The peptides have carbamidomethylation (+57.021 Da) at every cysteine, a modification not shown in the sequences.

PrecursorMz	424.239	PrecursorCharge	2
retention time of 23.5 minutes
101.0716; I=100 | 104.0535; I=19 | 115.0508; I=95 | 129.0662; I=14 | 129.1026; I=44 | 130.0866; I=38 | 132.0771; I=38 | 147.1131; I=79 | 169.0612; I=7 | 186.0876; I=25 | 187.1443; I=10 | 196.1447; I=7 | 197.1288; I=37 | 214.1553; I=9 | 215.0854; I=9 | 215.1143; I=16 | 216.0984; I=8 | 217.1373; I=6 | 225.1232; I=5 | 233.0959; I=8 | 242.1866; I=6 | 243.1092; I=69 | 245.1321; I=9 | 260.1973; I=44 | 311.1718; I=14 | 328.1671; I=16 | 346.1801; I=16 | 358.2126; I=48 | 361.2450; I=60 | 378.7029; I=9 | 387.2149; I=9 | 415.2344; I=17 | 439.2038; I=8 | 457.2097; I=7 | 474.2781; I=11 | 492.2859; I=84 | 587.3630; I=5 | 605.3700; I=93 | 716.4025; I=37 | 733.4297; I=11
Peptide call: GGQIMTLK
Estimated confidence: 99%
Mods: none | Monoisotopic mass: 846.4633 Da | Explained intensity: 85% | Order not shown by the fragments: none
Identified fragments:
immonium Q	101.0716
immonium M	104.0535
b2	115.0508
y1-18	129.1026
y1-17	130.0866
y1	147.1131
int GQ	186.0876
int MT-18	215.0854
a3	215.1143
int IM-28	217.1373
int MT	233.0959
y2-18	242.1866
b3	243.1092
int IM	245.1321
y2	260.1973
int IMT-18	328.1671
int IMT	346.1801
y6-18^2	358.2126
y3	361.2450
y7-17^2	387.2149
precursor-18^2	415.2344
y4-18	474.2781
y4	492.2859
y5-18	587.3630
y5	605.3700
y6-17	716.4025
y6	733.4297

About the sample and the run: The biological source of the sample is Homo sapiens. Digest: trypsin. Fragmentation was carried out by HCD.